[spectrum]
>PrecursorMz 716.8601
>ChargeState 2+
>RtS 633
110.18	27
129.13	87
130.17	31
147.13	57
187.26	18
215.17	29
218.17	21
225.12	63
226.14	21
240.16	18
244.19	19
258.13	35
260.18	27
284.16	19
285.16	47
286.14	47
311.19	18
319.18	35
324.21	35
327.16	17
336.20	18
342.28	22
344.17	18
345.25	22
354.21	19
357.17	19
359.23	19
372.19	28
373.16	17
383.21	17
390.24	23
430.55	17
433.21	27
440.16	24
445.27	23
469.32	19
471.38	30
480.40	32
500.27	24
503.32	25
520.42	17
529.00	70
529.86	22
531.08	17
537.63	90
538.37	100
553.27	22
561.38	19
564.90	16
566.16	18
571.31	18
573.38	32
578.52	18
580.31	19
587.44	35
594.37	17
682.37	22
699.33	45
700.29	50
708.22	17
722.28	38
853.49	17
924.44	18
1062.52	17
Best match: HSFHAGNHADVLK (prob. 0.99)
Mods: none
Chemical formula: C63H93N21O18
Monoisotopic mass: 1431.7007 Da
Precursor error: +3.4 ppm
Explained intensity: 27%
Bonds covered: 10 of 12
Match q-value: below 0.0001
Source protein: Ribosomal RNA large subunit methyltransferase J (rlmJ, P37634)
Residues whose order the peaks leave open: H1-S2, H8-A9
Annotation: 147.13 -> y(1), 260.18 -> y(2), 359.23 -> y(3), 682.37 -> y(6), 853.49 -> y(8), 924.44 -> y(9), 225.12 -> b(2), 372.19 -> b(3), 580.31 -> b(5), 319.18 -> b(6)^2+, 480.40 -> b(9)^2+, 587.44 -> b(11)^2+, 129.13 -> y(1)-H2O, 354.21 -> b(3)-H2O, 344.17 -> a(3)

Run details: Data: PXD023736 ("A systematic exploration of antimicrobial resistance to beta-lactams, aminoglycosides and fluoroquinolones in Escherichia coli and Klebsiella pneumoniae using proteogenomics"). Origin (species): Escherichia coli. The sample: material: cell pellet; medium: Mueller-Hinton II broth; time: overnight culture. Digestion of the proteins employed trypsin. For these measurements the instrument was Orbitrap Fusion Lumos and fragmentation was done by HCD. Fragments were measured at unit resolution, so match them within 0.5 m/z.